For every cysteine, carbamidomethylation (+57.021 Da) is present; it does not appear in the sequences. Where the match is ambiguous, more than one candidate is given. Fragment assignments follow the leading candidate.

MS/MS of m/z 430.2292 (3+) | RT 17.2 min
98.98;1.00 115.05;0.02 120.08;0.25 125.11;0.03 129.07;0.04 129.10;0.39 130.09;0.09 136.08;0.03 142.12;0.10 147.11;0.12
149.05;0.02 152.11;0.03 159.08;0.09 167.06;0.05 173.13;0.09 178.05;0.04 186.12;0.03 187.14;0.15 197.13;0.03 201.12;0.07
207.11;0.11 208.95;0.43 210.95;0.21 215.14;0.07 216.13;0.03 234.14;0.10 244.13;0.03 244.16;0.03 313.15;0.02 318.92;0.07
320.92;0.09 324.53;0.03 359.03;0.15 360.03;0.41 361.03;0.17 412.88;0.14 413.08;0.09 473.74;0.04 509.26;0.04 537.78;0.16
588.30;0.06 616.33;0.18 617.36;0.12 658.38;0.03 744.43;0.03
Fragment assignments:
| m/z | ion |
|---|---|
| 129.10 | y1-H2O |
| 616.33 | y6 |
| 537.78 | y11++ |
| 187.14 | a2 |
| 147.11 | y1 |
| 234.14 | y2 |
| 130.09 | y1-NH3 |
| 215.14 | b2 |
| 588.30 | y12++ |
| 473.74 | y9++ |
| 509.26 | y10++ |
| 197.13 | b2-H2O |
| 244.16 | a3 |
| 216.13 | y2-H2O |
| 744.43 | y7 |
Sequences that fit:
- LTGASDKPGEVSK [99%]
Share of listed intensity explained: 28%
Precursor neutral mass: 1287.666 Da

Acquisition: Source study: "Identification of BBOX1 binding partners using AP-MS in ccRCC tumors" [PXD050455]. Sample origin: Homo sapiens. Conditions of this sample: material: cell-derived xenograft tumor; extract: HA-agarose immunoprecipitate, tryptic digest. The digest was prepared with trypsin. Which instrument and fragmentation? Q Exactive HF and HCD.